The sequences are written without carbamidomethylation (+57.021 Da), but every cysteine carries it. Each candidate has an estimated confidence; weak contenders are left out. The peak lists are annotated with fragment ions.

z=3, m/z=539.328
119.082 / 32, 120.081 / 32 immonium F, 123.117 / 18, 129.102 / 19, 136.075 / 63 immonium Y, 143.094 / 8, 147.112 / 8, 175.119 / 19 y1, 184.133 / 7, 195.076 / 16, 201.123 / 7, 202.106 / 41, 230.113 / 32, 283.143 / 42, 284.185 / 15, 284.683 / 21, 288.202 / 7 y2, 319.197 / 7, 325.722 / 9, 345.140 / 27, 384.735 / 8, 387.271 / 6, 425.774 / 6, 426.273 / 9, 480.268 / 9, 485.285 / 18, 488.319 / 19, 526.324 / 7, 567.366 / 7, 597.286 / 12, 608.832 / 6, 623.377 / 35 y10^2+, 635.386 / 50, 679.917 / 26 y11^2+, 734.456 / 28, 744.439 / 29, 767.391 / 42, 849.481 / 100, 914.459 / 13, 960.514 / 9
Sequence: KELPLYARPIFLR [fairly high, 90%]
Mods: none
Chemical formula: C78H126N20O17
Backbone bonds with an ion: 4 of 12
Protein match: Long-chain fatty acid transport protein 4 (Slc27a4, Q91VE0)
Location: 571-583
Residues whose order the peaks leave open: K1-E2, P4-F11

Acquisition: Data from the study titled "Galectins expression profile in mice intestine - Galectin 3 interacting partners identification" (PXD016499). The sample was obtained from Mus musculus. Conditions of this sample: strain: C57BL/6; material: jejunum enterocytes. For digestion, trypsin was used. MS2 fragmentation method: HCD.